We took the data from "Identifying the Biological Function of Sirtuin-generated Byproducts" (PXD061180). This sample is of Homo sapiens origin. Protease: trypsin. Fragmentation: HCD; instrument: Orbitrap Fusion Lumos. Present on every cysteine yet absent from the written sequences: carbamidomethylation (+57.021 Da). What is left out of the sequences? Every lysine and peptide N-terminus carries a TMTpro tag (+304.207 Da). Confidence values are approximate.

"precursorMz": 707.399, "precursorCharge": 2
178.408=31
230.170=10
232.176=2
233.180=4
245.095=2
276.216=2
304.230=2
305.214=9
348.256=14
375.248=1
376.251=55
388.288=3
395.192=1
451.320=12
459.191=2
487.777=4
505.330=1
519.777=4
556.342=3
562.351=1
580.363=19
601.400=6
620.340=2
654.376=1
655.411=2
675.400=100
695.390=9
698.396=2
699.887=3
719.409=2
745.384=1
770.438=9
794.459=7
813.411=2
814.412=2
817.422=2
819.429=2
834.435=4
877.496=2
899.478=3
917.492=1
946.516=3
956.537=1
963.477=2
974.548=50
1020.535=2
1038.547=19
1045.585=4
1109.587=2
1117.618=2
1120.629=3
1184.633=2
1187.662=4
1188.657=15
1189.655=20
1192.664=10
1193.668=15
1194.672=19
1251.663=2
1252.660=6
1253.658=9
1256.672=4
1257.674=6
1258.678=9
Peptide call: APM[Oxidation]VDEK (99%)
Share of listed intensity explained: 61%; Backbone bonds with an ion: 5 of 6; Protein: Metal cation symporter ZIP14 (SLC39A14, Q15043); Position in protein: 298-304; Measured neutral mass: 1412.783 Da
Fragment assignments: cleaved tag (305.214), a1 (348.256), b1 (376.251), y1 (451.320), internal PM[Oxidation]VD (459.191), y6-CH4SO^2 (487.777), y6^2 (519.777), b3-CH4SO (556.342), y2-H2O (562.351), y2 (580.363), b3 (620.340), b4-CH4SO (655.411), prec-CH4SO^2 (675.400), y3 (695.390), prec-H2O^2 (698.396), b4 (719.409), b5-CH4SO (770.438), y4 (794.459), b5 (834.435), y5-CH4SO (877.496), b6-CH4SO (899.478), b6 (963.477), y6-CH4SO (974.548), y6-H2O (1020.535), y6 (1038.547)